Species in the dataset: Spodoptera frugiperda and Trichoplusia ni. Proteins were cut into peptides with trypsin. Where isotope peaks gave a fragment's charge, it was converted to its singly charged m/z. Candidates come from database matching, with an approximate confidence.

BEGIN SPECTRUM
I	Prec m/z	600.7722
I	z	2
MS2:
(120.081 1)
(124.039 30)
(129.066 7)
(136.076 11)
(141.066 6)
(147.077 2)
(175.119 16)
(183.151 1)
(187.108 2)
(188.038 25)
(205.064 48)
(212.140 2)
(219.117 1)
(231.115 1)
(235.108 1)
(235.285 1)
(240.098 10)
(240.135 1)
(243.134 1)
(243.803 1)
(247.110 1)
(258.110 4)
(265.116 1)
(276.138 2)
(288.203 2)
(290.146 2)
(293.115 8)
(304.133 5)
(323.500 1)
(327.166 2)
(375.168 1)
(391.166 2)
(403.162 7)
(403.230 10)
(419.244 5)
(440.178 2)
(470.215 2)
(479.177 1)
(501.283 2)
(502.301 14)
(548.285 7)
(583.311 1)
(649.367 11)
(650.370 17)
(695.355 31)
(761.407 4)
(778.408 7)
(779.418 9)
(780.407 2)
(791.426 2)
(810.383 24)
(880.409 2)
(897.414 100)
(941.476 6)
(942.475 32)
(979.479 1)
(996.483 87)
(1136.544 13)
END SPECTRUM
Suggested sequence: GM[Oxidation]VSDFEMLR (very strong, 99%)
PTMs: oxidation on M2
Precursor mass error: -1.4 ppm
Explained intensity: 58%
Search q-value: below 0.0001
Protein: Trifunctional purine biosynthetic protein adenosine-3 (LOC113499068, A0A7E5W3W1)
Protein's organism: Trichoplusia ni
Residues the ladder does not order: G1-M2
Peak identities: 175.119 (y1); 288.203 (y2); 419.244 (y3); 548.285 (y4); 695.355 (y5); 810.383 (y6); 897.414 (y7); 996.483 (y8); 205.064 (b2); 304.133 (b3); 391.166 (b4); 141.066 (b2-CH4SO); 240.135 (b3-CH4SO); 327.166 (b4-CH4SO); 276.138 (a3); 187.108 (internal-VS); 219.117 (internal-M[Oxidation]V-CO); 247.110 (internal-M[Oxidation]V); 479.177 (internal-SDFE); 120.081 (imm. F)